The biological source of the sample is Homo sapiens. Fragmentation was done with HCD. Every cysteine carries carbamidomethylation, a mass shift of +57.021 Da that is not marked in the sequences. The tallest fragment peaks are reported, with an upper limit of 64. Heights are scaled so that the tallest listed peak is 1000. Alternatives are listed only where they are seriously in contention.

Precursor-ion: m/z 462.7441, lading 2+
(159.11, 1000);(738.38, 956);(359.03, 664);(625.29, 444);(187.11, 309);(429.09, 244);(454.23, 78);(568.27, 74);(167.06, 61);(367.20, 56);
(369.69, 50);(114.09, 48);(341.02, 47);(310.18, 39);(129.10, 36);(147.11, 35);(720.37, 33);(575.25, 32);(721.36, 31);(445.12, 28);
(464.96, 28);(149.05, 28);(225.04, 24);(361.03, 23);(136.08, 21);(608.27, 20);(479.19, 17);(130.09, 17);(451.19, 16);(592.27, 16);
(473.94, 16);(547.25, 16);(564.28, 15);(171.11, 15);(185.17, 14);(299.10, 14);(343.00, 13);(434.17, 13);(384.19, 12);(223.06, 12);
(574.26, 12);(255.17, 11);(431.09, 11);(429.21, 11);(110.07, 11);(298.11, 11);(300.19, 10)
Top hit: SVLGNSGYK - 0.99
Modified residues: none; Formula: C40H65N11O14; Precursor error: +2.6 ppm; Backbone bonds with an ion: 7 of 8; Protein: ATPase PAAT (PAAT, Q9H8K7); Species: Homo sapiens; Neutral mass: 923.474 Da; Order not shown by the fragments: S1-V2
Explained peaks: 129.10: y1-H2O; 130.09: y1-NH3; 136.08: immonium Y; 147.11: y1; 159.11: a2; 171.11: internal LG; 187.11: b2; 300.19: b3; 310.18: y2; 367.20: y3; 369.69: y7^2; 454.23: y4; 568.27: y5; 608.27: y6-NH3; 625.29: y6; 720.37: y7-H2O; 721.36: y7-NH3; 738.38: y7